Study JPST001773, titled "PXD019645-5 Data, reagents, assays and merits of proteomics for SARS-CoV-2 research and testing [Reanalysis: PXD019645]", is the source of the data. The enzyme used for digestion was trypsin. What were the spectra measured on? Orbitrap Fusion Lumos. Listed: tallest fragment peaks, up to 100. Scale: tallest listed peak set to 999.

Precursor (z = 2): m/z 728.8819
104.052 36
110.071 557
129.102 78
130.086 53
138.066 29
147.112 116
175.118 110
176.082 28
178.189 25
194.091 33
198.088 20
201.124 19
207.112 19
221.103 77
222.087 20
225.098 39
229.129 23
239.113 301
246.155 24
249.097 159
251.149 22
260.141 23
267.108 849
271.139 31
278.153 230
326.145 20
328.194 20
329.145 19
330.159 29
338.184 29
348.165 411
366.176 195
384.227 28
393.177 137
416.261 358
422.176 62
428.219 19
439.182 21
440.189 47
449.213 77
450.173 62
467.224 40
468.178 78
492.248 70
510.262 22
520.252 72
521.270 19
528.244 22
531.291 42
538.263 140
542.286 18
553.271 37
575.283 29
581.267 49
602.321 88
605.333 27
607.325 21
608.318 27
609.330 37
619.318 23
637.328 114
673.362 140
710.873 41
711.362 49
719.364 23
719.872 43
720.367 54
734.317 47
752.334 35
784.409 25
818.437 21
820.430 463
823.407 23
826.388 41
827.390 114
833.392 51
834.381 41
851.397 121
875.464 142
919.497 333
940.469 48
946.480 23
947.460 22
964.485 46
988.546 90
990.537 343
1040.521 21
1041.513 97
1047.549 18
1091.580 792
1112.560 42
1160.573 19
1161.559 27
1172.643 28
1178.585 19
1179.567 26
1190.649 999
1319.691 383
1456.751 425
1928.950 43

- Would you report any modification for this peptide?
  Nope.

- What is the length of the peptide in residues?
  Length: 14 residues.

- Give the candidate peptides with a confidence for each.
  1. HEVTAVFAADAVAR [0.99]

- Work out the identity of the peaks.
  - 110.071: H immonium
- 175.118: y1
- 201.124: int(VT)
- 229.129: y2-NH3
- 239.113: a2
- 246.155: y2
- 249.097: b2-H2O
- 267.108: b2
- 328.194: y3-NH3
- 329.145: int(AADA)
- 338.184: a3
- 348.165: b3-H2O
- 366.176: b3
- 416.261: y4
- 428.219: b8 2+
- 449.213: b4-H2O
- 467.224: b4
- 510.262: a5
- 520.252: b5-H2O
- 531.291: y5
- 538.263: b5
- 602.321: y6
- 609.330: a6
- 619.318: b6-H2O
- 637.328: b6
- 673.362: y7
- 719.872: parent-H2O 2+
- 720.367: parent-NH3 2+
- 820.430: y8
- 919.497: y9
- 990.537: y10
- 1091.580: y11
- 1172.643: y12-H2O
- 1190.649: y12
- 1319.691: y13
- 1456.751: parent
Another precursor seems to contribute: ENSHLGNVLVDMK (2+, m/z 728.37): y1 147.112, y2 278.153, y3 393.177, y4 492.248, b5 581.267, y5 605.333, b7 752.334, y7 818.437, b8 851.397, y8 875.464, b9 964.485, y9 988.546, b11 1178.585